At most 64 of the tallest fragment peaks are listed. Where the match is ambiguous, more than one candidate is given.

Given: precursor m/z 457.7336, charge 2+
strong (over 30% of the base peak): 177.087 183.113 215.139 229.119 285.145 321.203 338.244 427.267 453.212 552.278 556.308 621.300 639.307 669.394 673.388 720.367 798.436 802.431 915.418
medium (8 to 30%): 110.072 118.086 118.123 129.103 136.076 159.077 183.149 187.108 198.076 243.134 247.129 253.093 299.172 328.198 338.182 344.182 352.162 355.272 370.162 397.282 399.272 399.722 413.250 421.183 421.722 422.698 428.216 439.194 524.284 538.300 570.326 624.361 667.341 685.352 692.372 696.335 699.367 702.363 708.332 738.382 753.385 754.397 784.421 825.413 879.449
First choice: SIHDVSVSA
Estimated confidence: firm, 99%
Modified residues: none; Formula: C38H63N11O15; Calculated monoisotopic mass: 913.4505 Da; Intensity explained: 34%; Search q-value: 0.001; From protein: Calcineurin-binding protein cabin-1 (CABIN1, Q9Y6J0); Species: Homo sapiens; Residues the ladder does not order: S1-H3
Ions assigned:
- imm. H, 110.072
- y2-H2O, 159.077
- y2, 177.087
- b2-H2O, 183.113
- b3, 338.182
- internal-HDV, 352.162
- internal-HDVS, 439.194
- b4, 453.212
- a5, 524.284
- b5, 552.278
- b6-H2O, 621.300
- b6, 639.307
- y7-H2O, 696.335
- b7-H2O, 720.367
- b7, 738.382
- b8, 825.413

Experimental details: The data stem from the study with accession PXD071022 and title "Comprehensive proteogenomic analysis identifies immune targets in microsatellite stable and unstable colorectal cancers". The sample was taken from Homo sapiens. The sample: material: primary tumor tissue (large intestine); clinical group: mucinous adenocarcinoma; extract: HLA class I peptides (W6/32 immunoprecipitation). Protease: none. Mass spectrometer: Orbitrap Ascend.